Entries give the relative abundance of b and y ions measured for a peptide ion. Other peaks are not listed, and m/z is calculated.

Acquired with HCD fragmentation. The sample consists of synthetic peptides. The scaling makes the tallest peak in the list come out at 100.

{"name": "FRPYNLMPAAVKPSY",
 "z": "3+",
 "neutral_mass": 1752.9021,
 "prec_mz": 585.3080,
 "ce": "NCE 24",
 "data": [[182.081, 12, "y1"], [339.672, 4, "b5++"], [366.166, 2, "y3"], [396.214, 27, "b6++"], [416.732, 100, "y8++"], [461.734, 16, "b7++"], [482.252, 4, "y9++"], [494.261, 5, "y4"], [510.260, 2, "b8++"], [545.779, 1, "b9++"], [564.293, 7, "b4"], [593.329, 4, "y5"], [664.366, 7, "y6"], [678.336, 12, "b5"], [725.874, 2, "y13++"], [735.404, 6, "y7"], [786.921, 6, "b14++"], [791.420, 51, "b6"], [832.456, 72, "y8"], [922.460, 37, "b7"], [963.497, 1, "y9"]]}

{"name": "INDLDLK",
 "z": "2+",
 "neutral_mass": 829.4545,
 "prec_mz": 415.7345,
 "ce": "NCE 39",
 "data": [[147.113, 73, "y1"], [228.134, 8, "b2"], [260.197, 100, "y2"], [343.161, 38, "b3"], [375.224, 34, "y3"], [488.308, 16, "y4"], [571.272, 2, "b5"], [603.335, 10, "y5"], [717.378, 15, "y6"]]}

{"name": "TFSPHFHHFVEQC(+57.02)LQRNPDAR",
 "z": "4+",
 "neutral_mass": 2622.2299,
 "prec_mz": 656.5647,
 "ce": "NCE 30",
 "data": [[175.119, 4, "y1"], [246.156, 100, "y2"], [249.123, 38, "b2"], [336.155, 9, "b3"], [427.701, 3, "b7++"], [496.230, 4, "b8++"], [569.765, 3, "b9++"], [570.267, 3, "b5"], [590.622, 19, "y14+++"], [629.309, 13, "y10++"], [636.308, 4, "y15+++"], [685.331, 14, "y16+++"], [693.831, 22, "y11++"], [731.017, 55, "y17+++"], [743.365, 33, "y12++"], [763.368, 64, "y18+++"], [792.379, 58, "y19+++"], [793.368, 19, "b19+++"], [816.899, 34, "y13++"], [841.401, 10, "y20+++"], [854.394, 5, "b7"], [885.429, 27, "y14++"], [953.958, 28, "y15++"], [1027.492, 23, "y16++"], [1096.022, 5, "y17++"]]}

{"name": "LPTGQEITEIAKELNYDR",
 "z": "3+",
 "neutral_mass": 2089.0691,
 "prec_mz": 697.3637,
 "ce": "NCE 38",
 "data": [[175.119, 91, "y1"], [211.144, 31, "b2"], [290.146, 9, "y2"], [312.192, 5, "b3"], [369.213, 8, "b4"], [453.209, 16, "y3"], [469.241, 20, "y7++"], [497.272, 6, "b5"], [504.759, 15, "y8++"], [561.301, 10, "y9++"], [567.252, 46, "y4"], [625.822, 8, "y10++"], [626.314, 37, "b6"], [676.346, 24, "y11++"], [680.336, 80, "y5"], [732.888, 15, "y12++"], [739.398, 6, "b7"], [797.410, 14, "y13++"], [809.379, 100, "y6"], [861.439, 5, "y14++"], [889.950, 28, "y15++"], [937.474, 62, "y7"], [940.473, 27, "y16++"], [969.489, 14, "b9"], [989.000, 4, "y17++"], [1008.511, 91, "y8"], [1121.595, 34, "y9"], [1250.638, 27, "y10"], [1351.685, 51, "y11"], [1464.769, 10, "y12"], [1593.812, 8, "y13"]]}

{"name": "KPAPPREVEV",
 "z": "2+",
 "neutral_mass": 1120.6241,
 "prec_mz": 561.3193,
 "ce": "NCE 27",
 "data": [[118.086, 3, "y1"], [226.155, 21, "b2"], [247.129, 2, "y2"], [297.192, 20, "b3"], [388.724, 2, "b7++"], [413.227, 52, "y7++"], [438.259, 7, "b8++"], [448.745, 4, "y8++"], [497.272, 82, "y9++"], [502.780, 25, "b9++"], [728.394, 7, "y6"], [825.446, 79, "y7"], [875.510, 3, "b8"], [896.484, 62, "y8"], [993.536, 100, "y9"], [1004.552, 3, "b9"]]}

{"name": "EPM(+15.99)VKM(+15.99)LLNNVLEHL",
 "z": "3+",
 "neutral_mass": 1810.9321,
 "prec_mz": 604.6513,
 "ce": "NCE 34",
 "data": [[132.102, 6, "y1"], [227.103, 2, "b2"], [269.161, 100, "y2"], [398.203, 33, "y3"], [511.287, 50, "y4"], [610.356, 21, "y5"], [670.374, 3, "y11++"], [719.908, 2, "y12++"], [724.399, 18, "y6"], [793.426, 3, "y13++"], [838.442, 35, "y7"], [861.421, 2, "b7"], [951.526, 4, "y8"], [1064.610, 2, "y9"]]}

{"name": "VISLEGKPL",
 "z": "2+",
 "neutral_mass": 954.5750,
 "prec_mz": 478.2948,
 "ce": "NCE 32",
 "data": [[132.102, 11, "y1"], [213.160, 85, "b2"], [229.155, 88, "y2"], [300.192, 20, "b3"], [328.703, 4, "y6++"], [357.250, 12, "y3"], [414.271, 33, "y4"], [543.314, 37, "y5"], [656.398, 12, "y6"], [743.430, 100, "y7"], [856.514, 11, "y8"]]}

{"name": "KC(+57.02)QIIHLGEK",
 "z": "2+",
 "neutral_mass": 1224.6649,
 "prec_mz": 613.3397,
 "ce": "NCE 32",
 "data": [[147.113, 64, "y1"], [289.133, 38, "b2"], [333.177, 98, "y3"], [390.713, 21, "b6++"], [417.191, 16, "b3"], [446.261, 90, "y4"], [447.255, 25, "b7++"], [475.766, 11, "b8++"], [530.276, 19, "b4"], [540.287, 47, "b9++"], [549.292, 55, "y9++"], [583.320, 99, "y5"], [643.360, 27, "b5"], [696.404, 64, "y6"], [780.419, 36, "b6"], [809.488, 44, "y7"], [893.503, 22, "b7"], [937.547, 60, "y8"], [950.524, 6, "b8"], [1079.567, 16, "b9"], [1097.577, 100, "y9"]]}

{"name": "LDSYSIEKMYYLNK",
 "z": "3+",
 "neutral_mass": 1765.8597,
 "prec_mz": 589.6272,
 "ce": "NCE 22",
 "data": [[147.113, 4, "y1"], [229.118, 33, "b2"], [261.156, 3, "y2"], [316.150, 4, "b3"], [374.240, 2, "y3"], [416.207, 1, "y6++"], [468.737, 1, "b8++"], [480.255, 3, "y7++"], [534.258, 1, "b9++"], [537.303, 3, "y4"], [544.776, 2, "y8++"], [601.318, 4, "y9++"], [644.834, 17, "y10++"], [679.330, 1, "b6"], [700.366, 4, "y5"], [726.366, 11, "y11++"], [769.882, 100, "y12++"], [808.372, 1, "b7"], [827.395, 66, "y13++"], [831.407, 3, "y6"], [936.467, 1, "b8"], [959.502, 1, "y7"]]}

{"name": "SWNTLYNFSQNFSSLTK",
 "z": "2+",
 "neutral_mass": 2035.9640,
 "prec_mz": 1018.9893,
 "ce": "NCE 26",
 "data": [[147.113, 8, "y1"], [248.160, 35, "y2"], [274.119, 28, "b2"], [361.245, 7, "y3"], [388.162, 6, "b3"], [448.277, 27, "y4"], [489.209, 30, "b4"], [535.309, 28, "y5"], [602.293, 23, "b5"], [682.377, 21, "y6"], [765.357, 18, "b6"], [796.420, 27, "y7"], [924.479, 17, "y8"], [1011.511, 75, "y9"], [1026.468, 14, "b8"], [1158.579, 36, "y10"], [1272.622, 95, "y11"], [1435.685, 100, "y12"], [1548.769, 17, "y13"]]}

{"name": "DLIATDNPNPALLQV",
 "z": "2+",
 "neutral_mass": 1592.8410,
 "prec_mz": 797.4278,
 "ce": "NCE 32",
 "data": [[118.086, 3, "y1"], [229.118, 100, "b2"], [246.145, 32, "y2"], [342.202, 47, "b3"], [359.229, 12, "y3"], [413.239, 15, "b4"], [472.313, 2, "y4"], [514.287, 4, "b5"], [629.314, 2, "b6"], [640.403, 18, "y6"], [743.357, 8, "b7"], [840.410, 3, "b8"], [851.499, 5, "y8"], [954.453, 12, "b9"], [1122.543, 8, "b11"], [1235.627, 5, "b12"]]}